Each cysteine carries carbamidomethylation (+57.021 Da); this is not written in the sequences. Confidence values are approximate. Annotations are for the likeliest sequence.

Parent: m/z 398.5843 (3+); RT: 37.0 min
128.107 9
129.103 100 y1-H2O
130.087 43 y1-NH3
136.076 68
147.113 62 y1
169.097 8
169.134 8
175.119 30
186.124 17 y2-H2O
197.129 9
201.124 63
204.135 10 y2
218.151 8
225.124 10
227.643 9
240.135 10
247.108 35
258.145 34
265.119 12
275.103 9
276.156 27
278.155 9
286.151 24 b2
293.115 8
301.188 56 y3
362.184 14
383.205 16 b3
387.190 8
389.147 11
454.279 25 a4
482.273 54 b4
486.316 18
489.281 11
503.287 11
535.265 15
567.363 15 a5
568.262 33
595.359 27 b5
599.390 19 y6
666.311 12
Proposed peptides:
* REPVLLGKPGK	firm, 99%
Chemical formula: C54H96N16O14 | Precursor mass error: +1.6 ppm | Share of listed intensity explained: 48% | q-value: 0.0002 | Observed mass: 1192.731 Da | Order not fixed by the main ion series: R1-E2, L6-K8

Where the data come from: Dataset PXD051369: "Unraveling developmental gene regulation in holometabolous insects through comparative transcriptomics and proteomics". Species of origin: Bombyx mori. The sample: material: whole animal; time: pupa, day 3 post-pupation; stage: pupa. Protease: trypsin. The instrument in this experiment was Orbitrap Exploris 480; ions were fragmented by HCD.